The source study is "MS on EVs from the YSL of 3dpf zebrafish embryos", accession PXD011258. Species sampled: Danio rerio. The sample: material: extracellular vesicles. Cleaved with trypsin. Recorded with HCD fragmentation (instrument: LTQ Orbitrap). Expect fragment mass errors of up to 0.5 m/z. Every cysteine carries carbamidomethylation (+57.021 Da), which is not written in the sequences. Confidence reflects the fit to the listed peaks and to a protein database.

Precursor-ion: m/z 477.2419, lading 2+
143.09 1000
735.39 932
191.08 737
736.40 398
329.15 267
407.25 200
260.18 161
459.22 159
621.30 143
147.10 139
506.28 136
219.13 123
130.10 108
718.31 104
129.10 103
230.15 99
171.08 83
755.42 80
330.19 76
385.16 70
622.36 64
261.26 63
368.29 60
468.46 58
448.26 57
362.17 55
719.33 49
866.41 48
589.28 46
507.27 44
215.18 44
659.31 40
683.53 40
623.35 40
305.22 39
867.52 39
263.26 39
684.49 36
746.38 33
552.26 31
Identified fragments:
| m/z | ion |
|---|---|
| 147.10 | y1 +K |
| 260.18 | y2 +L |
| 407.25 | y3 +F |
| 506.28 | y4 +V |
| 621.30 | y5 +D |
| 735.39 | y6 +N |
| 368.29 | y6++ |
| 866.41 | y7 +M |
| 219.13 | b2 +SM |
| 448.26 | b4 +ND |
| 129.10 | y1-H2O |
| 130.10 | y1-NH3 |
| 718.31 | y6-NH3 |
| 191.08 | a2 |
| 305.22 | a3 |
| 468.46 | parent-H2O++ |
| 507.27 | y4 13C |
| 622.36 | y5 13C |
| 719.33 | y6-NH3 13C |
| 736.40 | y6 13C |
Suggested sequence: SMNDVFLK
Certainty: 99%
Elemental formula: C42H68N10O13S
Calculated mass: 952.4688 Da
Explained intensity: 61%
Cleavages seen: 7 of 7
Protein match: Tetraspanin-36 (tspan36, Q6NWG0)